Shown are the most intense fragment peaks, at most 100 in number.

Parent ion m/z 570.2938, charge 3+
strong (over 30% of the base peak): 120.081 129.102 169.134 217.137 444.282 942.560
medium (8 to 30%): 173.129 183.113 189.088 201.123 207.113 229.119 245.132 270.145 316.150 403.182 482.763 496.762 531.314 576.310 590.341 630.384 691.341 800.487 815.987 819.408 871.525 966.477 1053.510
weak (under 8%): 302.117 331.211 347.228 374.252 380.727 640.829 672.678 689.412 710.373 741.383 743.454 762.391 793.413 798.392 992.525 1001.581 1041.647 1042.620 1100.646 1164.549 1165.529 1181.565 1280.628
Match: LDVTVQSFGWSDRAK (99%)
Modifications: none; Elemental formula: C76H117N21O24; Calculated monoisotopic mass: 1707.8580 Da; Precursor error: +0.9 ppm; Share of listed intensity explained: 32%; Bond coverage: 11 of 14; Neutral mass: 1707.860 Da
Explained peaks:
  120.081 immonium F
  129.102 y(1)-H2O
  201.123 a(2)
  229.119 b(2)
  316.150 int DVT
  374.252 y(3)
  576.310 y(5)
  640.829 y(11)++
  691.341 y(12)++
  762.391 y(6)
  798.392 y(14)++
  819.408 y(7)
  966.477 y(8)
  1053.510 y(9)
  1164.549 y(10)-NH3
  1181.565 y(10)
  1280.628 y(11)

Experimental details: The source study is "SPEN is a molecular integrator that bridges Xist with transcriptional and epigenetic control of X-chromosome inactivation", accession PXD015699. Organism: Mus musculus. Sample details: material: nuclear extract; extract: GFP-trap immunoprecipitate. The proteins underwent trypsin digestion. These are HCD spectra acquired on Q Exactive HF-X.